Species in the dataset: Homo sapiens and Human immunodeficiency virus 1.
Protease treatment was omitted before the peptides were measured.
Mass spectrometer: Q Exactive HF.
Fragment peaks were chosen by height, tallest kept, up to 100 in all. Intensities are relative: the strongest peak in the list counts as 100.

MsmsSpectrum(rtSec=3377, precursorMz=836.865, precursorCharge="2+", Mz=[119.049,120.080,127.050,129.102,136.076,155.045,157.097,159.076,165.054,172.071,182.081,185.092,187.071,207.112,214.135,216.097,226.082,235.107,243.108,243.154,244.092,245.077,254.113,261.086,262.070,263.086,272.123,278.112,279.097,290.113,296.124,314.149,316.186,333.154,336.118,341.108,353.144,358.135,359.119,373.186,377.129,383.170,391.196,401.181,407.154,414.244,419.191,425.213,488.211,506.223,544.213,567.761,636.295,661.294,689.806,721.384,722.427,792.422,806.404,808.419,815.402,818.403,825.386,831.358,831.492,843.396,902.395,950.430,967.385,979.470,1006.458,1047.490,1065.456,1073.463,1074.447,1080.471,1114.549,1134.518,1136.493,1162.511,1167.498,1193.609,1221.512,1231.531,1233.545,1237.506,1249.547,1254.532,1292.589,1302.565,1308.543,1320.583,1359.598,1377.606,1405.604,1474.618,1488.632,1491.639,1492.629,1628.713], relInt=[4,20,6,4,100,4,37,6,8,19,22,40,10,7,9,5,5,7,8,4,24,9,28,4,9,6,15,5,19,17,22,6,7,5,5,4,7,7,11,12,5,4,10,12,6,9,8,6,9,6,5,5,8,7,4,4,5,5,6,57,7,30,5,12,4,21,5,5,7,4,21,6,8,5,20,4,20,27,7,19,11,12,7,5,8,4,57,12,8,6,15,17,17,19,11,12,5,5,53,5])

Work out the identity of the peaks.
y1 +Y at 182.08 | y2 +N at 296.12 | y3 +G at 353.14 | y8 at 967.39 | y9 +L at 1080.47 | y10 +S at 1167.50 | y11 +S at 1254.53 | y13 +SF at 1488.63 | b2 +SP at 185.09 | b3 +S at 272.12 | b4 +F at 419.19 | b5 +S at 506.22 | b8 +SLH at 843.40 | b9 +Y at 1006.46 | b10 +Q at 1134.52 | b10^2+ at 567.76 | b11 +D at 1249.55 | b12 +A at 1320.58 | b13 +G at 1377.61 | b14 +N at 1491.64 | y2-18 at 278.11 | y2-17 at 279.10 | y3-17 at 336.12 | y4-17 at 407.15 | y11-17 at 1237.51 | b3-18 at 254.11 | b4-18 at 401.18 | b5-18 at 488.21 | b8-18 at 825.39 | b11-18 at 1231.53 | b12-18 at 1302.57 | b13-18 at 1359.60 | b14-17 at 1474.62 | a2 at 157.10 | a4 at 391.20 | a8 at 815.40 | a12 at 1292.59 | internal DA-28 at 159.08 | internal GN at 172.07 | internal DA at 187.07 | internal SF-28 at 207.11 | internal QD-28 at 216.10 | internal SF at 235.11 | internal AGN at 243.11 | internal QD at 244.09 | internal DAGN at 358.14 | internal SSLH at 425.21 | internal HYQD at 544.21 | imm. F at 120.08 | imm. Y at 136.08

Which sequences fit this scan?
SPSFSSLHYQDAGNY [0.99]